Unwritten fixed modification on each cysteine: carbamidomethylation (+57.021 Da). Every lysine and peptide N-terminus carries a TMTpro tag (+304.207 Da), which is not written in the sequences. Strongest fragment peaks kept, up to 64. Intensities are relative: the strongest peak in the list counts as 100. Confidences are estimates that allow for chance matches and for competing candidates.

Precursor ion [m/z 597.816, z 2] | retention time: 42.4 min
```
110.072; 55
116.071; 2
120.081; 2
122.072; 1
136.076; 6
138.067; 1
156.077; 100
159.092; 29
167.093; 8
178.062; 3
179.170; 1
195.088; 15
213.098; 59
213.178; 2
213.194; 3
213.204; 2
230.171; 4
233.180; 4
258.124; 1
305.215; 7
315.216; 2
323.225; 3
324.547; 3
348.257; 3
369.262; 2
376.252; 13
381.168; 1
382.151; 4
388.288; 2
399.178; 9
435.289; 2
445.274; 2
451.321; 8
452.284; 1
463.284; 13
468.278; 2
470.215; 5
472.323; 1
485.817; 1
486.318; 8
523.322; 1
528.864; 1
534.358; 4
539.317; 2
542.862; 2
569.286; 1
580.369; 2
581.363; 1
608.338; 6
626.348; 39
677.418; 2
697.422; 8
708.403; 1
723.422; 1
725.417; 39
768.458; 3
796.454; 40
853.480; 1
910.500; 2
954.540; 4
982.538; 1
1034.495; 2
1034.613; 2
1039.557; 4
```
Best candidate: ASYVAWGH (confidence 99%)
PTMs: only the fixed ones
Formula: C50[13C]7H80N12[15N]2O14
Calculated mass: 1193.6154 Da
Cleavages seen: 7 of 7
Observed mass: 1193.617 Da
Interpreted peaks: immonium H 110.07, immonium Y 136.08, y1-H2O+ 138.07, y1+ 156.08, immonium W 159.09, y2-H2O+ 195.09, y2+ 213.10, int(AW) 258.12, intact tag 305.22, a1+ 348.26, b1+ 376.25, y3-H2O+ 381.17, y3+ 399.18, a2+ 435.29, b2-H2O+ 445.27, b2+ 463.28, y4+ 470.22, y5+ 569.29, b3-H2O+ 608.34, b3+ 626.35, a4+ 697.42, b4+ 725.42, a5+ 768.46, b5+ 796.45, a6+ 954.54, b6+ 982.54, b7+ 1039.56

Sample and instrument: The sample was taken from Homo sapiens. Experimental condition: material: cells; health: childhood B cell precursor acute lymphoblastic leukemia; extract: soluble protein after heat treatment; fraction: 55. Digestion of the proteins employed trypsin. These are HCD spectra acquired on Q Exactive HF.